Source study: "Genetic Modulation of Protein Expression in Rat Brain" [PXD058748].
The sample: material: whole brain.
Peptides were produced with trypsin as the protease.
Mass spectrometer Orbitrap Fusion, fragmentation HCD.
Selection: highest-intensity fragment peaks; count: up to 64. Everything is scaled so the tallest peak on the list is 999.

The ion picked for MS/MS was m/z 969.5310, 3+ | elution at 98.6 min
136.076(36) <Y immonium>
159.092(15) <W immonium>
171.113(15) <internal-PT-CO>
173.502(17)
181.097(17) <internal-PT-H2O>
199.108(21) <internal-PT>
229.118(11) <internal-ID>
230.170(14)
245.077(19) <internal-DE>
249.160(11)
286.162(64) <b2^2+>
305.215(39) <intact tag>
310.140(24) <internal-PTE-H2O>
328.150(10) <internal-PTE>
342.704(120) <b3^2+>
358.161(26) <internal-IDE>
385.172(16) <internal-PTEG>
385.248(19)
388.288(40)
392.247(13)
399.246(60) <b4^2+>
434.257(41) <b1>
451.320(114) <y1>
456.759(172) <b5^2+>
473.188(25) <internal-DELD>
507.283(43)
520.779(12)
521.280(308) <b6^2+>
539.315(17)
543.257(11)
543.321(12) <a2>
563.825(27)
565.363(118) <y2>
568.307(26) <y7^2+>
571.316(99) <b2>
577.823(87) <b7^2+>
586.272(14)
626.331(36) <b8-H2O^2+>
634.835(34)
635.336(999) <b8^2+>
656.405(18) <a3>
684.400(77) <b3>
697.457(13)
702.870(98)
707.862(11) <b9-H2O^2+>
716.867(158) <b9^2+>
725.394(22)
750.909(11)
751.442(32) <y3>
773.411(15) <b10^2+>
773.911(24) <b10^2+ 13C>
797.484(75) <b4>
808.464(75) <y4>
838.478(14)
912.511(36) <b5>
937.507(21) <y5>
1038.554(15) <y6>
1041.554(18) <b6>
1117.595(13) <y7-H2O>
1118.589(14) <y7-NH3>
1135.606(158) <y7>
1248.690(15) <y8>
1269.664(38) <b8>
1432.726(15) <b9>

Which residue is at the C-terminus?
Lysine, i.e. K.

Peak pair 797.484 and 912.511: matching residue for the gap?
Delta = 115.027; match: aspartate (D) (residue mass 115.027).

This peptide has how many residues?
19 residues long.

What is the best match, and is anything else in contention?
{"(tmtpro)-EHLIDELDYILLPTEGWNK(tmtpro)": "99%"}

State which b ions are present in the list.
b1, b2, b3, b4, b5, b6, b7, b8, b9 and b10.

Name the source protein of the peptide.
Ubiquitin carboxyl-terminal hydrolase 15 (Usp15, Q9R085), residues 81 to 99.